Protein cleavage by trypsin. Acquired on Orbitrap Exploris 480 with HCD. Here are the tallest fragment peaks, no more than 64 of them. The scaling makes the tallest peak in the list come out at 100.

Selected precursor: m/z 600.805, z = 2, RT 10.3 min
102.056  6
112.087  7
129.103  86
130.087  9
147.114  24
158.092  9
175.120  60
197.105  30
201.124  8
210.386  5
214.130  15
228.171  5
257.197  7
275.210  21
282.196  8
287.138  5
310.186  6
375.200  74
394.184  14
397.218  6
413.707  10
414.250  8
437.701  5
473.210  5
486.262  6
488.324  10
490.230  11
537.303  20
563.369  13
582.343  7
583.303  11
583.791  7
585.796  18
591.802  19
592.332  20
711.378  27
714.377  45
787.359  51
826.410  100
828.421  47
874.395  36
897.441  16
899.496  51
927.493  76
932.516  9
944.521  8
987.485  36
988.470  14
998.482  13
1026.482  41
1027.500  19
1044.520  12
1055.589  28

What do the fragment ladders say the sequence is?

The precursor appears at m/z 600.805 with charge 2+; its neutral mass is 1199.595 Da.

Reading from the C-terminal end, the y series starts at water plus a proton (19.018):
y1 175.120: +156.102 = R
y3 375.200: +200.080 = perhaps A + E, or C + P (order unknown)
y4 490.230: +115.030 = D
y? 787.359: +297.129 = a gap of unknown composition
y? 874.395: +87.036 = S
y? 987.485: +113.090 = L/I
Last y ion to MH+: 213.12 = perhaps G + R, or N + V (order unknown)

Reading the b ions from the N-terminus, with a proton (1.007) as the start:
b2 214.130: +213.123 = perhaps G + R, or N + V (order unknown)
b4 414.250: +200.120 = perhaps L/I + S, or T + V (order unknown)
b6 582.343: +168.093 = perhaps A + P (order unknown)
b7 711.378: +129.035 = E
b8 826.410: +115.032 = D
b9 897.441: +71.031 = A
b10 1026.482: +129.041 = E
Mass difference, last b ion to MH+ minus H2O: 156.11 = R

Partial sequence: <213.123>LS<168.093>EDAER. Mass does not tell L from I, so L stands for either.

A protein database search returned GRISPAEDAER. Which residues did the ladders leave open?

213.123 Da is GR, whose residues add up to 213.123.
168.093 Da is PA, whose residues add up to 168.090.
Calculated mass 1199.589 Da; observed 1199.595 Da.

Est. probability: 99%
Explained peaks: 102.06 -> imm E; 112.09 -> imm R-NH3; 158.09 -> y1-NH3+; 175.12 -> y1+; 197.11 -> b2-NH3+; 201.12 -> int. IS; 214.13 -> b2+; 287.14 -> y2-NH3+; 310.19 -> b3-NH3+; 375.20 -> y3+; 394.18 -> y7++; 397.22 -> b4-NH3+; 413.71 -> b8++; 414.25 -> b4+; 437.70 -> y8++; 490.23 -> y4+; 582.34 -> b6+; 591.80 -> precursor-H2O++; 711.38 -> b7+; 787.36 -> y7+; 826.41 -> b8+; 874.40 -> y8+; 897.44 -> b9+; 987.49 -> y9+; 1026.48 -> b10+
Probably mixed in: LRSEIDNVKK [z=2] - 147.11 -> y1+; 275.21 -> y2+; 488.32 -> y4+; 714.38 -> b6+; 828.42 -> b7+; 927.49 -> b8+; 1055.59 -> b9+